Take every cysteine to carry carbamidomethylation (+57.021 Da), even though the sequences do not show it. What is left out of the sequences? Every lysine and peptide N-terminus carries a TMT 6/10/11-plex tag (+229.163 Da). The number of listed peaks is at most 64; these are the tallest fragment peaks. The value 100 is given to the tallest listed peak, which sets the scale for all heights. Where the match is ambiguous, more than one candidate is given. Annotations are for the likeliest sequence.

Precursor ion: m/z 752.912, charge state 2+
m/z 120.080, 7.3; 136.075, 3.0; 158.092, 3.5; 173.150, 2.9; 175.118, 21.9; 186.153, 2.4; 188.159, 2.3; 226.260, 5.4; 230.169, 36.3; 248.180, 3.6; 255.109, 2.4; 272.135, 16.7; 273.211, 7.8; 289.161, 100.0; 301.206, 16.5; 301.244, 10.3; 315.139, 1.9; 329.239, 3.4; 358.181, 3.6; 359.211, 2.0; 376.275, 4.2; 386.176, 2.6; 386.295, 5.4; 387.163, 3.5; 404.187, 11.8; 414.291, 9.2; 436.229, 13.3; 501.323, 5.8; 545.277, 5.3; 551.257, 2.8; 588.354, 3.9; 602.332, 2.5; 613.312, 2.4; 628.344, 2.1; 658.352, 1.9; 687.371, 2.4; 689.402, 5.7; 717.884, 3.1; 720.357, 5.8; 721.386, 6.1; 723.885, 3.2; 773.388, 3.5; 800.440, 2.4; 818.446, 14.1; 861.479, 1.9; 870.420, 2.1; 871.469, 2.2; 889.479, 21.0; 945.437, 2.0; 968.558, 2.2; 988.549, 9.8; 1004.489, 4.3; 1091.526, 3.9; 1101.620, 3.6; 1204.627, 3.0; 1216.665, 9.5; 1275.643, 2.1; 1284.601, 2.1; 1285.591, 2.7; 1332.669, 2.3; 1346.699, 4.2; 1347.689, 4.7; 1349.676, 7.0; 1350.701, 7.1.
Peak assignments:
ion	m/z
y1 +R	175.12
y2 +N	289.16
y3 +N[+0.9840]	404.19
y6 +AVL	687.37
y9 +STE	1004.49
y10 +S	1091.53
y11 +I	1204.63
b1 +A	301.21
b2 +I	414.29
b3 +S	501.32
b4 +S	588.35
b5 +T	689.40
b6 +E	818.45
b7 +A	889.48
b8 +V	988.55
b9 +L	1101.62
b10 +N[+0.9840]	1216.67
y1-NH3	158.09
y2-NH3	272.14
y3-H2O	386.18
y3-NH3	387.16
b6-H2O	800.44
b7-H2O	871.47
a1	273.21
a2	386.30
cleaved tag	230.17
Suggested sequence: AISSTEAVLN[+0.9840]NR
Confidence: 0.99
Modifications: deamidation on N10 | Formula: C60[13C]4H110N17[15N]O23 | Calculated mass: 1503.8096 Da | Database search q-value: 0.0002 | Observed mass: 1503.809 Da

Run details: The sample was taken from Homo sapiens. The proteins underwent trypsin digestion. Spectra were recorded on Orbitrap Fusion using HCD fragmentation.